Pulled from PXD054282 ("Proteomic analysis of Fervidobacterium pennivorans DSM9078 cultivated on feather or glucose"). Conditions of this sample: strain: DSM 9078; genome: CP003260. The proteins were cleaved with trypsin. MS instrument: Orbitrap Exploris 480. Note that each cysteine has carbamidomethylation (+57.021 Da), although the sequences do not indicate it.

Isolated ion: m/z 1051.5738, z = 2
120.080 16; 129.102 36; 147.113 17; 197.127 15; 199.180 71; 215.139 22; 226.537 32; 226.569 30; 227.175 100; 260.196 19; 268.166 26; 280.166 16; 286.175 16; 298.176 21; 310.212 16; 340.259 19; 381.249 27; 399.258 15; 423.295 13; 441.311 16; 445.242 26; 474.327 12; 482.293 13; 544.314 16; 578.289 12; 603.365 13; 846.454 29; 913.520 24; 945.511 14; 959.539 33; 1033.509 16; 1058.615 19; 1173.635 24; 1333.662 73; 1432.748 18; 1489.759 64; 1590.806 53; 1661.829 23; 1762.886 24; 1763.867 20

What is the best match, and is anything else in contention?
{"IIITATGVCDVLNEETILK": "confident, 99%"}

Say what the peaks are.
129.10 → y1-18
147.11 → y1
197.13 → int. IT-18
199.18 → a2
215.14 → int. IT
227.18 → b2
260.20 → y2
268.17 → int. ITA-18
286.18 → int. ITA
340.26 → b3
399.26 → int. IITA
423.30 → b4-18
441.31 → b4
474.33 → y4
603.37 → y5
846.45 → y7
959.54 → y8
1058.62 → y9
1173.64 → y10
1333.66 → y11
1432.75 → y12
1489.76 → y13
1590.81 → y14
1661.83 → y15
1762.89 → y16

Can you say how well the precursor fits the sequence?
The theoretical m/z is 1051.5743, which gives an error of -0.5 ppm.

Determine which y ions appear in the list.
y1, y2, y4, y5, y7, y8, y9, y10, y11, y12, y13, y14, y15 and y16.